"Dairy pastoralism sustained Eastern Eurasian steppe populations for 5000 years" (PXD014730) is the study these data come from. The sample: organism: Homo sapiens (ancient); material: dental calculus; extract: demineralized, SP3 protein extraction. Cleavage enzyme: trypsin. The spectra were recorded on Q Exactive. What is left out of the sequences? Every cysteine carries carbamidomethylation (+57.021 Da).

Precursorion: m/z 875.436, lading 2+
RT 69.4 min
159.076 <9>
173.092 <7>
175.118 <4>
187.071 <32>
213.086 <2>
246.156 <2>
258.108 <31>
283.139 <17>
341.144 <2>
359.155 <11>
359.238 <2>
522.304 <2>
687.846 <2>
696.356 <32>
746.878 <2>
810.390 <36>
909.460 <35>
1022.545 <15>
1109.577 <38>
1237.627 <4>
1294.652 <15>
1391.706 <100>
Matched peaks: 175.118 = y1+ +R | 246.156 = y2+ +A | 359.238 = y3+ +L | 522.304 = y4+ +Y | 810.390 = y6+ +CQ | 909.460 = y7+ +V | 1022.545 = y8+ +L | 1109.577 = y9+ +S | 1237.627 = y10+ +Q | 1294.652 = y11+ +G | 1391.706 = y12+ +P | 696.356 = y12++ | 746.878 = y13++ +T | 187.071 = b2+ +N[+0.9840]A | 258.108 = b3+ +A | 359.155 = b4+ +T | 687.846 = y12-NH3++ | 341.144 = b4-H2O+ | 159.076 = a2+ | 173.092 = internal AT | 283.139 = internal PGQ
Match: N[+0.9840]AATPGQSLVCQYLAR (prob. 98%)
Theoretical neutral mass: 1748.8516 Da; Explained intensity: 100%; Observed mass: 1748.857 Da